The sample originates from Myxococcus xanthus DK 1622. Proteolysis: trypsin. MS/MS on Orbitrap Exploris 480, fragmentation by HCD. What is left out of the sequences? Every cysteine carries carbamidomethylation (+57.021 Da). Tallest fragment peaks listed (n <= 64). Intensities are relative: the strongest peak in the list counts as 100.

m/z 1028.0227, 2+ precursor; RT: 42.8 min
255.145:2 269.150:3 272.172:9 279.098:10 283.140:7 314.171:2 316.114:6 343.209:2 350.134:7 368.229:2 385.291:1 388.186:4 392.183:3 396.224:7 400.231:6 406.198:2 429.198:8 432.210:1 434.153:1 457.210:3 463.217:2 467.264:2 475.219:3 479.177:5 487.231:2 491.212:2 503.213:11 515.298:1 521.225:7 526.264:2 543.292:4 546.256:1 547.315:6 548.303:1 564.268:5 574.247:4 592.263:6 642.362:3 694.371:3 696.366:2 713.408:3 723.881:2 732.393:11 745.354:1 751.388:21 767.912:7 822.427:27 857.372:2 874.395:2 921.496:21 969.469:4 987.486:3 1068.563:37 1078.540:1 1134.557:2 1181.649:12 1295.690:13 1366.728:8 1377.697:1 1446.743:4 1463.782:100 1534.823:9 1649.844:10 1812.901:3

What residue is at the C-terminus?
Arginine (R)

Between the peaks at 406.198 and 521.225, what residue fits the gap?
Subtraction gives 115.027, which matches the residue mass of aspartate (D) (115.027).

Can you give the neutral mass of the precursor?
With 1.00728 as the proton mass, (m/z − 1.00728) × 2 = 2054.031 Da.

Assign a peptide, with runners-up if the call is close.
* ELYDAPANLFVAGFFGAPR	99%

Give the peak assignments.
y2 at 272.172 | y3 at 343.209 | y4 at 400.231 | y6 at 694.371 | y7 at 751.388 | y8 at 822.427 | y9 at 921.496 | y10 at 1068.563 | y11 at 1181.649 | y12 at 1295.690 | y13 at 1366.728 | y14 at 1463.782 | y14^2 at 732.393 | y15 at 1534.823 | y15^2 at 767.912 | y16 at 1649.844 | y17 at 1812.901 | b3 at 406.198 | b4 at 521.225 | b5 at 592.263 | b8 at 874.395 | b9 at 987.486 | b10 at 1134.557 | y2-17 at 255.145 | y14-17 at 1446.743 | y14-17^2 at 723.881 | b3-18 at 388.186 | b4-18 at 503.213 | b5-18 at 574.247 | b8-17 at 857.372 | b9-18 at 969.469 | a5 at 564.268 | internal YD at 279.098 | internal PAN at 283.140 | internal YDA at 350.134 | internal LYD at 392.183 | internal PANL at 396.224 | internal LYDA at 463.217 | internal PANLF at 543.292 | internal PANLFV at 642.362